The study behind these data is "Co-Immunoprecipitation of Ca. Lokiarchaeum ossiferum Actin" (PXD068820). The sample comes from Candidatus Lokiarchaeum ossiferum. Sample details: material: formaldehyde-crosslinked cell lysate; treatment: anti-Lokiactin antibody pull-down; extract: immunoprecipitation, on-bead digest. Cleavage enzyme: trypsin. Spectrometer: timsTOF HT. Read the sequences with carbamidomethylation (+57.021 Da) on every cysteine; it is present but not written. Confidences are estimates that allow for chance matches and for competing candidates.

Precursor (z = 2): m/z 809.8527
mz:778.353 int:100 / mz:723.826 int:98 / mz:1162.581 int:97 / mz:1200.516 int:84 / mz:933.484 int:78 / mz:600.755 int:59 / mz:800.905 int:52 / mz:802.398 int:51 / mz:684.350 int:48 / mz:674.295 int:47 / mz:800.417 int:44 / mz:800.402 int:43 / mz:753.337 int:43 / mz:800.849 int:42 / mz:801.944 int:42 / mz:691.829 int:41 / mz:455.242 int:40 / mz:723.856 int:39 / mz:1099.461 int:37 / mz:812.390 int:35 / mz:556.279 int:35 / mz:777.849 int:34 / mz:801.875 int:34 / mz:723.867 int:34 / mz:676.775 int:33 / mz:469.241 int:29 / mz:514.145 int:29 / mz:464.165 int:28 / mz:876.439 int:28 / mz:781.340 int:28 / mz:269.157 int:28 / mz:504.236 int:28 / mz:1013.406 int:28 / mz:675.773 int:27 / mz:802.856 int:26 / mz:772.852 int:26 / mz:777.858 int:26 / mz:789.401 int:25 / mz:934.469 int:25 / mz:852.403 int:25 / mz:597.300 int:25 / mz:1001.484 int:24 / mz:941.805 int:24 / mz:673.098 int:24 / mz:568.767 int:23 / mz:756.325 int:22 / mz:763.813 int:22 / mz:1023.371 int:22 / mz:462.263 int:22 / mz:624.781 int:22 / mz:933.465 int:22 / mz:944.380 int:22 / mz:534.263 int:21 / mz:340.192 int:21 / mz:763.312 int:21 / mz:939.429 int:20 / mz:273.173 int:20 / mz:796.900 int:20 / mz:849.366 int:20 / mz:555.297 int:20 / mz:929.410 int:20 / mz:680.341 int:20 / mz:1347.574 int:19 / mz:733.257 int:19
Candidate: GDVFTCSVM[Oxidation]HEALH
Estimated confidence: 0.99
Not ruled out: nothing close
PTMs: oxidation on M9
Elemental formula: C68H103N19O23S2
Monoisotopic mass: 1617.6916 Da
Matched intensity: 32%
Bond coverage: 12 of 13
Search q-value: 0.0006
Neutral mass: 1617.691 Da
Identified fragments:
  269.157 y2
  340.192 y3
  469.241 y4
  600.755 y10²⁺
  674.295 y11²⁺
  675.773 b12²⁺
  691.829 y12-CH4SO²⁺
  723.826 y12²⁺
  753.337 y6
  777.849 parent-CH4SO²⁺
  781.340 y13²⁺
  800.849 parent-H2O²⁺
  852.403 y7
  939.429 y8
  1013.406 b9
  1099.461 y9
  1200.516 y10
  1347.574 y11